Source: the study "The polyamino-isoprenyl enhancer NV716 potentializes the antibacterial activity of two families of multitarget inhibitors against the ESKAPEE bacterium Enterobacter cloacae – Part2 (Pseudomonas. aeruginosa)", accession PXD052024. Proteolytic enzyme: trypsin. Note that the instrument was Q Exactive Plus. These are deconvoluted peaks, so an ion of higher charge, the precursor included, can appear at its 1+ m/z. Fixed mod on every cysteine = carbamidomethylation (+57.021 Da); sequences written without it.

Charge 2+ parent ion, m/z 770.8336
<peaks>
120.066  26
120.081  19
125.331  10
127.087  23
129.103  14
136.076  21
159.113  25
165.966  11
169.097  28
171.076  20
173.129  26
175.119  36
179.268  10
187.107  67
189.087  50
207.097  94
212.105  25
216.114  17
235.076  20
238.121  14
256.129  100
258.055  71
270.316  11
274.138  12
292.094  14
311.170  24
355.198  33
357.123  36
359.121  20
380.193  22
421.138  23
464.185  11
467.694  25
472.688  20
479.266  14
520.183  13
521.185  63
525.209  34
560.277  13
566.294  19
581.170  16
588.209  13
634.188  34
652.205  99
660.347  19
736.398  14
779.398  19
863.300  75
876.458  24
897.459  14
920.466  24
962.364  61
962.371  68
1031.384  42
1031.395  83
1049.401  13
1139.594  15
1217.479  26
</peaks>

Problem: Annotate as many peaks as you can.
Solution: {"120.07": "y1 +T", "207.10": "y2 +S", "235.08": "b2 +M(+15.99)S", "292.09": "b3 +G", "421.14": "b4 +E", "581.17": "b5 +C", "652.21": "b6 +A", "863.30": "b8 +PN", "962.37": "b9 +V", "1049.40": "b10 +S", "189.09": "y2-18", "660.35": "y7-18", "171.08": "b2-64", "588.21": "b6-64", "634.19": "b6-18", "1031.40": "b10-18", "1217.48": "b12-18", "256.13": "int(SVS-18)", "274.14": "int(SVS)", "311.17": "int(PNV)"}

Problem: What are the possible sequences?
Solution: M(+15.99)SGECAPNVSVSVST, probability 0.99

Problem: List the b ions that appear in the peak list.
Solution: b2, b3, b4, b5, b6, b8, b9 and b10.